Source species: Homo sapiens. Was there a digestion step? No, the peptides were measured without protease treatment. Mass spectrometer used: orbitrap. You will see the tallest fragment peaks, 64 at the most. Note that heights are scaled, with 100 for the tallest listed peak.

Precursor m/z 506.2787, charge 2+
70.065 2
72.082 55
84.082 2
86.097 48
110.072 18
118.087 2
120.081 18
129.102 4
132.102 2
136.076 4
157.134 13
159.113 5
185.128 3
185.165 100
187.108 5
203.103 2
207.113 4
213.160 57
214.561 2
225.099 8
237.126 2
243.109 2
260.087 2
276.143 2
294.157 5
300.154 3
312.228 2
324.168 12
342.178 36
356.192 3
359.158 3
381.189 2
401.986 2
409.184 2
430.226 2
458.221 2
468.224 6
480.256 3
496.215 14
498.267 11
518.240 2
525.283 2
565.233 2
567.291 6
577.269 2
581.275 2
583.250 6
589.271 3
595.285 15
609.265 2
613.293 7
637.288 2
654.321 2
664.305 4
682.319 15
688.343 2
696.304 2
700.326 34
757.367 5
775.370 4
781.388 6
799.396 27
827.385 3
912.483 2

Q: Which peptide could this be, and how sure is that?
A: VLVSDGVHSV
How sure: 99%

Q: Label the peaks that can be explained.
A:
- 118.087: y1
- 342.178: y3
- 498.267: y5
- 613.293: y6
- 700.326: y7
- 799.396: y8
- 912.483: y9
- 213.160: b2
- 312.228: b3
- 187.108: y2-H2O
- 324.168: y3-H2O
- 480.256: y5-H2O
- 595.285: y6-H2O
- 682.319: y7-H2O
- 781.388: y8-H2O
- 185.165: a2
- 225.099: internal HS
- 260.087: internal SDG
- 294.157: internal GVH
- 359.158: internal VSDG
- 381.189: internal GVHS
- 409.184: internal DGVH
- 72.082: imm(V)
- 86.097: imm(L/I)
- 110.072: imm(H)